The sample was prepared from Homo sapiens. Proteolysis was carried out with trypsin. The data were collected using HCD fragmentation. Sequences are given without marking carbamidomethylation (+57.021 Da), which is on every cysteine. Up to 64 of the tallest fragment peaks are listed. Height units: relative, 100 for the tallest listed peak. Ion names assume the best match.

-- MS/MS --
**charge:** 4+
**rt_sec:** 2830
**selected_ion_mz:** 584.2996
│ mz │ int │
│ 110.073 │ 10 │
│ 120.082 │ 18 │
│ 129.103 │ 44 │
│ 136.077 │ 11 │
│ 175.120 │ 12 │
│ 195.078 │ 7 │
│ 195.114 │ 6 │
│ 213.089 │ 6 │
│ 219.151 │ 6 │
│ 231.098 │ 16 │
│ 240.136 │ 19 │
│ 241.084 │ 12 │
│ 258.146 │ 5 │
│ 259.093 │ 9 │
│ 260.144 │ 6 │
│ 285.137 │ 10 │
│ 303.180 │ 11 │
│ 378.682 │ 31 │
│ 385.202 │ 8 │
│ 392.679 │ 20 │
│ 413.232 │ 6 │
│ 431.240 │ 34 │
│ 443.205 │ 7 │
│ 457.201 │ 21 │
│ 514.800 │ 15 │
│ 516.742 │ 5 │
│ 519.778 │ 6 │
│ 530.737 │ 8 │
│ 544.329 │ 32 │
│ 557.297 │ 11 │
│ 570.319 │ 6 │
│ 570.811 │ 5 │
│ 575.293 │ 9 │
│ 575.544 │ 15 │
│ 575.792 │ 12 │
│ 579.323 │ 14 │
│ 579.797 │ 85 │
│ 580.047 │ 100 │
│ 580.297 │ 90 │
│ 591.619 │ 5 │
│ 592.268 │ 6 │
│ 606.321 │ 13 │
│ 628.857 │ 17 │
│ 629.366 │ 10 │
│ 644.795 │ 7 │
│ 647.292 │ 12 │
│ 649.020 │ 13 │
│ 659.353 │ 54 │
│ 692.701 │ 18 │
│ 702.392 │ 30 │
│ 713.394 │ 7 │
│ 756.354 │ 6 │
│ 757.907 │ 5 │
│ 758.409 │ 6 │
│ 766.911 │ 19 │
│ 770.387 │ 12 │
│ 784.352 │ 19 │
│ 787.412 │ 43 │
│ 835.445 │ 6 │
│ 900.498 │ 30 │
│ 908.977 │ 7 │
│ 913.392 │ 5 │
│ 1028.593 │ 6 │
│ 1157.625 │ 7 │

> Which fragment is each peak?
110.073 H immonium; 120.082 F immonium; 175.120 y1; 231.098 a2; 240.136 EK-H2O internal; 241.084 b2-H2O; 258.146 EK internal; 259.093 b2; 260.144 MK internal; 285.137 FH internal; 303.180 y2; 385.202 y6-H2O²⁺; 392.679 b6-H2O²⁺; 413.232 y3-H2O; 431.240 y3; 457.201 b7-H2O²⁺; 514.800 y8²⁺; 519.778 y16⁴⁺; 530.737 b8-H2O²⁺; 544.329 y4; 557.297 y13³⁺; 570.319 y9-H2O²⁺; 570.811 y9-NH3²⁺; 579.323 y9²⁺; 579.797 p-H2O⁴⁺; 580.047 p-NH3⁴⁺; 580.297 p-NH3⁴⁺ 13C; 606.321 y14³⁺; 628.857 y10²⁺; 644.795 b10-H2O²⁺; 647.292 b5-H2O; 649.020 y15³⁺; 659.353 y5; 692.701 y16³⁺; 702.392 y11²⁺; 757.907 y12-H2O²⁺; 758.409 y12-H2O²⁺ 13C; 766.911 y12²⁺; 770.387 y6-NH3; 784.352 b6-H2O; 787.412 y6; 835.445 y13²⁺; 900.498 y7; 908.977 y14²⁺; 913.392 b7-H2O; 1028.593 y8

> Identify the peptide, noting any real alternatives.
EEMKFHEFVEKLQDIQQR
ID confidence: 99%